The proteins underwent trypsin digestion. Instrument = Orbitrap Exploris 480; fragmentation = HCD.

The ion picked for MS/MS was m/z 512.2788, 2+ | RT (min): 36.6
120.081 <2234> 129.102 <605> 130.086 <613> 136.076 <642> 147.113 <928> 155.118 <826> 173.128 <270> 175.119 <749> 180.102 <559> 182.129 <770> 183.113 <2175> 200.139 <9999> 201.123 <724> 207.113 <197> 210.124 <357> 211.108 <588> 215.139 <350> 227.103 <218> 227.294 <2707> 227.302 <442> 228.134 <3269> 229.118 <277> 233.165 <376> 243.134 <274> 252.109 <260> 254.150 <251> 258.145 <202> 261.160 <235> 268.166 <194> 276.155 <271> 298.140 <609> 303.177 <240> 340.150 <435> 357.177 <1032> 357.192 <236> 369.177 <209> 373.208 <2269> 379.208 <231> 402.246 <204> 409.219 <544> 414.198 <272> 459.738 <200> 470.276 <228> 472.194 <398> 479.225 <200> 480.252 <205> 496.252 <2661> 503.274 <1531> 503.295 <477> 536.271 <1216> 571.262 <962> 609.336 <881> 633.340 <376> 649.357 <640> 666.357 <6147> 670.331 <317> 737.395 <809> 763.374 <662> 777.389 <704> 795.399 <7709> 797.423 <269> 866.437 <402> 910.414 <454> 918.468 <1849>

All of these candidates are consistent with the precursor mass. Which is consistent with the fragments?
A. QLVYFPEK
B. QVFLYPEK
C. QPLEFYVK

Answer: B

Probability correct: 99%
Ion assignments:
120.081,immonium F
129.102,y1-H2O
130.086,y1-NH3
136.076,immonium Y
147.113,y1
200.139,a2
210.124,b2-H2O
211.108,b2-NH3
228.134,b2
258.145,y2-H2O
276.155,y2
357.192,b3-H2O
373.208,y3
470.276,b4-H2O
503.274,p-H2O++
536.271,y4
633.340,b5-H2O
649.357,y5
Probable co-eluting peptide: HNYGVVESFTVQR [z=3] - y1 175.119, b2 252.109, y2 303.177, y3 402.246, b4 472.194, y4 503.295, b5 571.262, b6 670.331, y6 737.395, y7 866.437